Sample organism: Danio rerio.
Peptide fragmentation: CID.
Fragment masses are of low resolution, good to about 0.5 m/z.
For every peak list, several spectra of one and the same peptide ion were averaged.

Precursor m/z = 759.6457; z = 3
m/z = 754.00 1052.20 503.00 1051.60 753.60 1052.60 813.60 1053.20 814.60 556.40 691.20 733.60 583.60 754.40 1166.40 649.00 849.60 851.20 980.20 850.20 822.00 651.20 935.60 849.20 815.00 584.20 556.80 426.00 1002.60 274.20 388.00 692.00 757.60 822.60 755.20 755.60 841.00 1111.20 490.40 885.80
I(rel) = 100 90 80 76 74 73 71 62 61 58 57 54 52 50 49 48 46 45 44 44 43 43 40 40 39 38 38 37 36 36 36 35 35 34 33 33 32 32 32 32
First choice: MEFTAAC[Carbamidomethyl]QNIMEC[Carbamidomethyl]GMDNVR [99%]
Elemental formula: C90H145N27O32S5 | Monoisotopic mass: 2275.9153 Da | Bond coverage: 13 of 18 | Residues whose order the peaks leave open: M1-F3, T4-A5, Q8-I10
Labelled peaks: y2 +VR = 274.20 | y3 +N = 388.00 | y4 +D = 503.00 | y6 +GM = 691.20 | y7 +C[Carbamidomethyl] = 851.20 | y8 +E = 980.20 | y9 +M = 1111.20 | y9^2+ = 556.40 | y12^2+ +QNI = 733.60 | y13^2+ +C[Carbamidomethyl] = 813.60 | y14^2+ +A = 849.60 | y16^2+ +TA = 935.60 | b6 = 651.20 | b10 = 1166.40 | b10^2+ = 583.60 | b11^2+ +M = 649.00 | b14^2+ +EC[Carbamidomethyl]G = 822.60 | b17^2+ +MDN = 1002.60 | b18^2+ +V = 1052.20 | precursor-18^3+ = 753.60